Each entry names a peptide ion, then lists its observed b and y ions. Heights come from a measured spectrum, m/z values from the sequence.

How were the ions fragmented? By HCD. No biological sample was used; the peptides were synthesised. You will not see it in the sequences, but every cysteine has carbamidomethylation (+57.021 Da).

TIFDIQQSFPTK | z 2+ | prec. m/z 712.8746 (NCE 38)
147.11 17 y1
215.14 46 b2
248.16 19 y2
345.21 100 y3
362.21 2 b3
477.23 9 b4
492.28 25 y4
579.31 18 y5
590.32 1 b5
707.37 11 y6
835.43 10 y7
948.51 7 y8
1063.54 8 y9
1210.61 11 y10

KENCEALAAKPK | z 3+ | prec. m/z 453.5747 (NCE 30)
147.11 10 y1
244.17 49 y2
257.67 14 y5++
258.14 11 b2
266.61 5 b4++
314.21 9 y6++
331.13 19 b5++
349.73 4 y7++
366.65 7 b6++
372.19 6 b3
372.26 13 y3
423.19 4 b7++
443.30 36 y4
514.33 100 y5
532.22 16 b4
551.29 6 y10++
627.42 43 y6
661.26 27 b5
698.46 11 y7
732.30 67 b6
845.38 14 b7

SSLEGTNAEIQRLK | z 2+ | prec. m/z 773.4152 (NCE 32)
147.11 46 y1
288.16 22 b3
565.32 44 y10++
629.84 25 y11++
686.38 28 y12++
700.36 20 b13++
786.48 46 y6
857.52 46 y7
971.56 43 y8
1072.61 19 y9
1129.63 100 y10
1258.68 50 y11
1371.76 21 y12